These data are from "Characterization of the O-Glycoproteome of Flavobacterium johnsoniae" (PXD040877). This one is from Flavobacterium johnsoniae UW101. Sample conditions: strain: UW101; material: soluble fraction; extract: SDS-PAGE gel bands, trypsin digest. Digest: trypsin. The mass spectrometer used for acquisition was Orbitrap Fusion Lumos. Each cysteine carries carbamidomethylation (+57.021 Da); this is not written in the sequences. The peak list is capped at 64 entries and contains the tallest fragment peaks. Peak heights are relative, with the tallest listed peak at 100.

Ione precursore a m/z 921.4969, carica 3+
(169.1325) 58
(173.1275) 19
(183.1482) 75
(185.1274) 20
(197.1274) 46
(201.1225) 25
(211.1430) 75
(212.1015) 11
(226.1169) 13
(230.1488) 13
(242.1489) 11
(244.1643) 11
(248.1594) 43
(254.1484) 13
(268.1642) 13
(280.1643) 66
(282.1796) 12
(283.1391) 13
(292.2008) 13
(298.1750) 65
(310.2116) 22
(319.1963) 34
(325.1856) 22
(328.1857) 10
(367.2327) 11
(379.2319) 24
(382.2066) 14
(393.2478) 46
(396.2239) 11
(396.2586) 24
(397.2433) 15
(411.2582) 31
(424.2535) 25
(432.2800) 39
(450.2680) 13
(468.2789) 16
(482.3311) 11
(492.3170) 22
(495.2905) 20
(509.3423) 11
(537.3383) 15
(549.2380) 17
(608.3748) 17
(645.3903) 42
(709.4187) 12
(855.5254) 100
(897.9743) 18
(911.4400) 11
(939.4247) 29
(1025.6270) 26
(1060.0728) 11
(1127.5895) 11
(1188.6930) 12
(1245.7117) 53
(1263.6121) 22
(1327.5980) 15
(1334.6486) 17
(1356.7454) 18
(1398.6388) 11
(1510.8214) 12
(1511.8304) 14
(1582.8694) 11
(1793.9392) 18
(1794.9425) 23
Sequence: LPVTVAGALM[+15.9949]PDAHQGYGLPIGGVLATK
Posterior probability: 99%
Monoisotopic mass: 2761.4837 Da
Error: -5.4 ppm
Matched intensity: 75%
Source protein: 3'-phosphate/5'-hydroxy nucleic acid ligase (Fjoh_4745, A5FAM4)
Protein positions: 109-136
Order not fixed by the main ion series: L1-P2, V5-A8, L9-M10, P11-A13, H14-Q15, G18-L19, P20-I21, G22-V24, T27-K28
Interpreted peaks: y2 +TK 248.16, y3 +A 319.20, y4 +L 432.28, y7 +GGV 645.39, y9 +PI 855.53, y11 +GL 1025.63, y12 +Y 1188.69, y13 +G 1245.71, y15 +HQ 1510.82, y18 +PDA 1793.94, b2 +LP 211.14, b3 +V 310.21, b4 +T 411.26, b8 709.42, y2-H2O 230.15, y14-NH3 1356.75, b3-H2O 292.20, b4-H2O 393.25, b5-H2O 492.32, a2 183.15, internal PV-CO 169.13, internal VT-CO 173.13, internal AL 185.13, internal PV 197.13, internal VT 201.12, internal GAL 242.15, internal GLP 268.16, internal PVT-H2O 280.16, internal PVT 298.18, internal PIGG 325.19, internal PVTV 397.24, internal PIGGV 424.25, internal PVTVA 468.28, internal PIGGVL 537.34, internal PDAHQ 549.24, y15 iso1 1511.83, y18 iso1 1794.94